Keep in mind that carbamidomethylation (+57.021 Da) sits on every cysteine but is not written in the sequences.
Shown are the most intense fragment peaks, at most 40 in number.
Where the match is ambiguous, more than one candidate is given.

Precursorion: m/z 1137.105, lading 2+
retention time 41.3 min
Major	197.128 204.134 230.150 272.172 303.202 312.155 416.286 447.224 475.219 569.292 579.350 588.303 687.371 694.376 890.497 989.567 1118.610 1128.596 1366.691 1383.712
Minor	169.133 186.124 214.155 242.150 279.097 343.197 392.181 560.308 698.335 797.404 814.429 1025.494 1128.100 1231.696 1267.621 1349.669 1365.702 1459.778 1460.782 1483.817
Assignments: {"169.133": "int. VP-CO", "186.124": "y2-H2O", "197.128": "int. VP", "204.134": "y2", "214.155": "a2", "230.150": "int. TK", "242.150": "b2", "279.097": "int. DY", "303.202": "y3", "312.155": "int. PVD", "343.197": "b3", "392.181": "int. DYI", "416.286": "y4", "475.219": "int. PVDY", "569.292": "b5-NH3", "579.350": "y5", "588.303": "int. PVDYI", "687.371": "int. PVDYIV", "694.376": "y6", "698.335": "b6-NH3", "797.404": "b7-NH3", "814.429": "b7", "890.497": "y8", "989.567": "y9", "1025.494": "b9-NH3", "1118.610": "y10", "1128.100": "prec-H2O²⁺", "1128.596": "prec-NH3²⁺", "1231.696": "y11", "1267.621": "b11-NH3", "1365.702": "b12-H2O", "1366.691": "b12-NH3", "1383.712": "b12", "1459.778": "y13", "1460.782": "y13 isotope"}
Rank 1: QLTKDEVNNIEVPVDYIVGK (0.99)
PTMs: none
Molecular formula: C101H165N25O34
Cleavages seen: 12 of 19
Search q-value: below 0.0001
Residues the ladder does not order: Q1-L2, K4-V7, P13-V14, G19-K20

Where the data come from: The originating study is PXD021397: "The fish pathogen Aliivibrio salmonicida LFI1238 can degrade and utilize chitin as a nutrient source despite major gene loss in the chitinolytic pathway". Sample from Aliivibrio salmonicida LFI1238. The sample: strain: LFI1238; medium: minimal medium with 1% beta-chitin as sole carbon source; time: mid-exponential phase. Proteolysis was carried out with trypsin. Mass spectrometer: Q Exactive. Fragmentation method: HCD.